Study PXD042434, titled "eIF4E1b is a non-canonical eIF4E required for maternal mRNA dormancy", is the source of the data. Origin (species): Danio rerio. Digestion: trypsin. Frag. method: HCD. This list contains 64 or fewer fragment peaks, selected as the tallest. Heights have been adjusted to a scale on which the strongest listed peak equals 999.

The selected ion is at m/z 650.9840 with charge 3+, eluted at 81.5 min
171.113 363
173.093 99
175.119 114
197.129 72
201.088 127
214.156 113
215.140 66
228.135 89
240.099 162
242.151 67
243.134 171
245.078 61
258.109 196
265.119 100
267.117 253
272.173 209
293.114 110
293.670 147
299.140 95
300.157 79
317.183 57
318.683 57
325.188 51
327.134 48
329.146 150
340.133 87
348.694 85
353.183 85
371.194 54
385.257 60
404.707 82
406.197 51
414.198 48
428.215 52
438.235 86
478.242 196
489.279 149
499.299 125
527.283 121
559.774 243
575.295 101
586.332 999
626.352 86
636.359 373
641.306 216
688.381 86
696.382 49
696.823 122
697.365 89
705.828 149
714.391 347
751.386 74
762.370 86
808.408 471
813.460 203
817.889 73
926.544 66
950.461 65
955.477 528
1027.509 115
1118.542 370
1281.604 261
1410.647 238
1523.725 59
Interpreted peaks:
y1 +R	175.119
y2 +P	272.173
y3 +L	385.257
y4 +N	499.299
y5 +H	636.359
y5²⁺	318.683
y6 +D	751.386
y7 +G	808.408
y7²⁺	404.707
y8 +F	955.477
y8²⁺	478.242
y9 +Y	1118.542
y9²⁺	559.774
y10 +Y	1281.604
y10²⁺	641.306
y11 +E	1410.647
y11²⁺	705.828
y12 +I	1523.725
y12²⁺	762.370
b2 +VA	171.113
b3 +E	300.157
b4 +Q	428.215
y11-H2O²⁺	696.823
y13-NH3²⁺	817.889
int. AE-CO	173.093
int. AE	201.088
int. QI-CO	214.156
int. IE-CO	215.140
int. NL	228.135
int. EQ-H2O	240.099
int. QI	242.151
int. IE	243.134
int. EQ	258.109
int. EY-CO	265.119
int. EY	293.114
int. YY-CO	299.140
int. NLP	325.188
int. YY	327.134
int. AEQ	329.146
int. EQI-H2O	353.183
int. EQI	371.194
int. IEY	406.197
Hits:
1. VAEQIEYYFGDHNLPR: 0.99
Modifications: none
Calculated mass: 1949.9272 Da
Precursor error: +1.5 ppm
Intensity explained: 66%
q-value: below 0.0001
Source protein: Lupus La protein isoform X1 (ssb, A0AC58JQB7)
Protein's organism: Danio rerio
Order not shown by the fragments: V1-A2